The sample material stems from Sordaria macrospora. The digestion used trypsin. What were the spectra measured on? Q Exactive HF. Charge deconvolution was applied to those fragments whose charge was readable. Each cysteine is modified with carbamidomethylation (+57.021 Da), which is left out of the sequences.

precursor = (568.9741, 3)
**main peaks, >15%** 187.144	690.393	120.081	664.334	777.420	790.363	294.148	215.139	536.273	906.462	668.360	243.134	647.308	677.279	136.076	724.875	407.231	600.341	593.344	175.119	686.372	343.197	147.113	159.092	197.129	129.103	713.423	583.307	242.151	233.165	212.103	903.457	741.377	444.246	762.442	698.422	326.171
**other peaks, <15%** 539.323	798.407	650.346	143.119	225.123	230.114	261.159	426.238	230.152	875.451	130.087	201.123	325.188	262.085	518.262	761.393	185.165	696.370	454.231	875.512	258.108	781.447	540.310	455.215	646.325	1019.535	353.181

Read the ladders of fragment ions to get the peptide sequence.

The 3+ precursor at m/z 568.9741 corresponds to a neutral mass of 1703.900 Da.

y ions, from the C-terminus, starting at water plus a proton (19.018):
y1 147.113: +128.095 = K
y2 294.148: +147.035 = M(+15.99)
y3 407.231: +113.083 = L/I
y4 536.273: +129.042 = E
y5 664.334: +128.061 = Q
y6 777.420: +113.086 = L/I
y7 906.462: +129.042 = E
y8 1019.535: +113.073 = L/I
Interval from the last y ion to the full peptide (MH+): 685.37 = unidentified residues

b ladder (N-terminus first), start = proton (1.007):
b2 215.139: +214.132 = possibly L/I + T (order not shown)
b3 343.197: +128.058 = Q
b4 444.246: +101.049 = T
b6 686.372: +242.126 = possibly E + L/I, or K + N (order not shown)

Together the steps give <214.132>QT<242.126>LELQELM[+15.9949]K, with each open stretch written as its mass. Each L may be isoleucine.

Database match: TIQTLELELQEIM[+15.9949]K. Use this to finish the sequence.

The gap of 214.132 is TI, calculated 214.132.
The gap of 242.126 is LE, calculated 242.127.
The peptide's calculated mass is 1703.902 Da.

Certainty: firm
Assignments:
mz,ion
187.144,a2
664.334,y5
777.420,y6
294.148,y2
215.139,b2
536.273,y4
906.462,y7
668.360,b6-H2O
243.134,internal LE
647.308,y5-NH3
407.231,y3
686.372,b6
343.197,b3
147.113,y1
197.129,b2-H2O
129.103,y1-H2O
713.423,y6-CH4SO
242.151,internal IQ
212.103,internal QT-H2O
444.246,b4
326.171,b3-NH3
539.323,b5-H2O
225.123,internal LE-H2O
230.114,internal QT
426.238,b4-H2O
230.152,y2-CH4SO
130.087,y1-NH3
325.188,b3-H2O
518.262,y4-H2O
258.108,internal QE
781.447,b7-H2O
540.310,b5-NH3
646.325,y5-H2O
1019.535,y8